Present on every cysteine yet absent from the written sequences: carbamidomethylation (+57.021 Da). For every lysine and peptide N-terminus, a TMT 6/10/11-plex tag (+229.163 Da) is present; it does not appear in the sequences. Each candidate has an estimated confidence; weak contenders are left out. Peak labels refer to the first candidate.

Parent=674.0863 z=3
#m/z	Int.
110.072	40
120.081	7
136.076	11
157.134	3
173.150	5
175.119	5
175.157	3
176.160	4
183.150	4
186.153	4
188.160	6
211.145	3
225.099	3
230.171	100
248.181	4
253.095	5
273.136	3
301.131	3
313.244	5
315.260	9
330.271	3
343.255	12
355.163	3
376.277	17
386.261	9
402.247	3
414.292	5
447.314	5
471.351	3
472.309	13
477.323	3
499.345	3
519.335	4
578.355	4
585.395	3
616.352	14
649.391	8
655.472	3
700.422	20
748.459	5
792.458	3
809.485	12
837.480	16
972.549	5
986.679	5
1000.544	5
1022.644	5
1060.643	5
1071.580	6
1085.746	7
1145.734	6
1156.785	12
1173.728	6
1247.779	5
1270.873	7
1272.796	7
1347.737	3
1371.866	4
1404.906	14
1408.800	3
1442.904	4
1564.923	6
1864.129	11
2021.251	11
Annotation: 376.277 -> y1 +K; 447.314 -> y2 +A; 578.355 -> y3 +M; 649.391 -> y4 +A; 748.459 -> y5 +V; 1404.906 -> y9; 343.255 -> b1 +I; 414.292 -> b2 +A; 616.352 -> b4 +SN[+0.9840]; 1060.643 -> b6 +SK; 1173.728 -> b7 +I; 1272.796 -> b8 +V; 1371.866 -> b9 +V; 1442.904 -> b10 +A; 315.260 -> a1; 1145.734 -> a7; 230.171 -> intact tag
ID: IASN[+0.9840]SKIVVAMAK
How sure: confident, 98%
Not ruled out: none
Modified residues: deamidation on N4
Precursor mass error: +0.0 ppm
Matched intensity: 42%
Cleavages seen: 10 of 12
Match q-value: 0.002
Protein match: Enoyl-CoA hydratase, mitochondrial (ECHS1, P30084)
Organism: Homo sapiens

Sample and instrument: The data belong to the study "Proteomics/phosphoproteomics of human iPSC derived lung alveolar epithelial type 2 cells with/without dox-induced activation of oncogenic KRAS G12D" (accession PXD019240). Species: Homo sapiens. Recorded for this sample: strain: iPSC line with NKX2-1 GFP and SFTPC tdTomato reporters; material: iPSC-derived alveolar epithelial type 2 cells; genotype: doxycycline-inducible KRAS G12D in AAVS1; extract: whole proteome; tmt mix: doxycycline vs vehicle. The protease used was trypsin. Acquisition was done on Q Exactive HF-X. Fragment peaks have been charge-reduced to 1+ wherever their charge could be determined.